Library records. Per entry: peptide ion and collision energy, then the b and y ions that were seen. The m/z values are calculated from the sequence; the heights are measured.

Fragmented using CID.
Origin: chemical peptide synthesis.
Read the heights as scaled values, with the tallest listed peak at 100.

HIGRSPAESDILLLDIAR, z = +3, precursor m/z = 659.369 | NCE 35
pico 251.150 intens. 8.3 b2;
pico 350.721 intens. 2.1 y6 2+;
pico 359.240 intens. 14.6 y3;
pico 360.201 intens. 4.2 b7 2+;
pico 424.722 intens. 4.2 b8 2+;
pico 463.805 intens. 4.2 y8 2+;
pico 468.238 intens. 6.2 b9 2+;
pico 474.267 intens. 22.9 y4;
pico 521.319 intens. 4.2 y9 2+;
pico 525.752 intens. 81.2 b10 2+;
pico 551.305 intens. 2.1 b5;
pico 564.835 intens. 4.2 y10 2+;
pico 582.294 intens. 79.2 b11 2+;
pico 587.351 intens. 58.3 y5;
pico 629.356 intens. 10.4 y11 2+;
pico 638.836 intens. 95.8 b12 2+;
pico 648.358 intens. 16.7 b6;
pico 695.378 intens. 54.2 b13 2+;
pico 700.435 intens. 50.0 y6;
pico 719.395 intens. 4.2 b7;
pico 751.920 intens. 16.7 b14 2+;
pico 756.917 intens. 4.2 y14 2+;
pico 809.433 intens. 25.0 b15 2+;
pico 813.519 intens. 43.8 y7;
pico 834.968 intens. 4.2 y15 2+;
pico 848.437 intens. 6.2 b8;
pico 863.478 intens. 100.0 y16 2+;
pico 865.975 intens. 14.6 b16 2+;
pico 901.494 intens. 4.2 b17 2+;
pico 920.020 intens. 33.3 y17 2+;
pico 926.603 intens. 14.6 y8;
pico 935.469 intens. 2.1 b9;
pico 1041.630 intens. 6.2 y9;
pico 1050.496 intens. 6.2 b10;
pico 1128.662 intens. 4.2 y10;
pico 1163.580 intens. 4.2 b11

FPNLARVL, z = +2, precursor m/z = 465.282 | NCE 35
pico 245.128 intens. 11.0 b2;
pico 343.221 intens. 5.0 y6 2+;
pico 350.200 intens. 5.0 b6 2+;
pico 359.171 intens. 5.0 b3;
pico 387.271 intens. 12.0 y3;
pico 391.748 intens. 100.0 y7 2+;
pico 399.735 intens. 18.0 b7 2+;
pico 458.309 intens. 30.0 y4;
pico 472.255 intens. 2.0 b4;
pico 543.293 intens. 1.0 b5;
pico 571.393 intens. 12.0 y5;
pico 685.436 intens. 35.0 y6;
pico 699.394 intens. 3.0 b6;
pico 782.488 intens. 5.0 y7;
pico 798.462 intens. 5.0 b7

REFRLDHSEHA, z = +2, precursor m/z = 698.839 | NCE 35
pico 227.114 intens. 5.0 y2;
pico 286.151 intens. 3.0 b2;
pico 356.156 intens. 4.0 y3;
pico 409.219 intens. 7.0 b6 2+;
pico 443.188 intens. 5.0 y4;
pico 521.265 intens. 2.0 b8 2+;
pico 556.268 intens. 2.0 y9 2+;
pico 580.247 intens. 100.0 y5;
pico 585.786 intens. 35.0 b9 2+;
pico 589.320 intens. 10.0 b4;
pico 620.789 intens. 2.0 y10 2+;
pico 654.316 intens. 40.0 b10 2+;
pico 808.358 intens. 3.0 y7;
pico 817.432 intens. 87.0 b6;
pico 964.460 intens. 2.0 y8;
pico 1111.528 intens. 7.0 y9;
pico 1170.565 intens. 3.0 b9;
pico 1240.571 intens. 3.0 y10

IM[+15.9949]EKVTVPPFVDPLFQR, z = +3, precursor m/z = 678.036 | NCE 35
pico 330.695 intens. 3.0 y5 2+;
pico 450.246 intens. 1.0 y3;
pico 457.754 intens. 2.0 b8 2+;
pico 506.281 intens. 1.0 b9 2+;
pico 563.330 intens. 1.0 y4;
pico 579.815 intens. 5.0 b10 2+;
pico 608.330 intens. 100.0 y10 2+;
pico 629.349 intens. 7.0 b11 2+;
pico 660.383 intens. 11.0 y5;
pico 775.410 intens. 9.0 y6;
pico 817.449 intens. 39.0 b7;
pico 874.478 intens. 4.0 y7;
pico 886.491 intens. 2.0 y15 2+;
pico 1021.547 intens. 1.0 y8;
pico 1118.599 intens. 4.0 y9;
pico 1158.623 intens. 1.0 b10

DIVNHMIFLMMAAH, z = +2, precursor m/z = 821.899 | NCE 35
pico 298.151 intens. 3.0 y3;
pico 410.696 intens. 2.0 y7 2+;
pico 429.191 intens. 3.0 y4;
pico 442.230 intens. 2.0 b4;
pico 485.744 intens. 2.0 b8 2+;
pico 542.286 intens. 2.0 b9 2+;
pico 560.232 intens. 8.0 y5;
pico 579.289 intens. 6.0 b5;
pico 601.288 intens. 2.0 y10 2+;
pico 607.807 intens. 5.0 b10 2+;
pico 658.309 intens. 7.0 y11 2+;
pico 673.316 intens. 6.0 y6;
pico 707.843 intens. 15.0 y12 2+;
pico 708.845 intens. 11.0 b12 2+;
pico 710.329 intens. 7.0 b6;
pico 764.385 intens. 100.0 y13 2+;
pico 933.469 intens. 12.0 y8;
pico 970.482 intens. 6.0 b8;
pico 1064.509 intens. 10.0 y9;
pico 1083.566 intens. 9.0 b9;
pico 1201.568 intens. 7.0 y10;
pico 1214.606 intens. 8.0 b10;
pico 1315.611 intens. 2.0 y11;
pico 1345.646 intens. 3.0 b11;
pico 1416.684 intens. 7.0 b12;
pico 1487.721 intens. 17.0 b13

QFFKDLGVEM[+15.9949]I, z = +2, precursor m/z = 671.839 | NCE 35
pico 276.134 intens. 8.0 b2;
pico 279.137 intens. 16.0 y2;
pico 390.208 intens. 22.0 b6 2+;
pico 408.180 intens. 37.0 y3;
pico 423.203 intens. 10.0 b3;
pico 468.253 intens. 2.0 b8 2+;
pico 507.248 intens. 9.0 y4;
pico 532.774 intens. 7.0 b9 2+;
pico 534.276 intens. 4.0 y9 2+;
pico 551.298 intens. 6.0 b4;
pico 564.270 intens. 36.0 y5;
pico 606.292 intens. 80.0 b10 2+;
pico 607.810 intens. 37.0 y10 2+;
pico 677.354 intens. 1.0 y6;
pico 779.409 intens. 57.0 b6;
pico 792.381 intens. 14.0 y7;
pico 836.430 intens. 15.0 b7;
pico 920.476 intens. 19.0 y8;
pico 935.499 intens. 100.0 b8;
pico 1064.541 intens. 32.0 b9;
pico 1067.544 intens. 13.0 y9;
pico 1211.577 intens. 5.0 b10

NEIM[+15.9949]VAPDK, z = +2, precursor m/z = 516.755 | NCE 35
pico 244.093 intens. 32.6 b2;
pico 262.140 intens. 2.2 y2;
pico 357.177 intens. 32.6 b3;
pico 359.193 intens. 70.7 y3;
pico 395.212 intens. 13.0 y7 2+;
pico 430.230 intens. 43.5 y4;
pico 459.734 intens. 8.7 y8 2+;
pico 504.212 intens. 16.3 b4;
pico 529.298 intens. 17.4 y5;
pico 603.281 intens. 26.1 b5;
pico 674.318 intens. 53.3 b6;
pico 676.333 intens. 66.3 y6;
pico 771.371 intens. 3.3 b7;
pico 789.417 intens. 100.0 y7;
pico 886.398 intens. 6.5 b8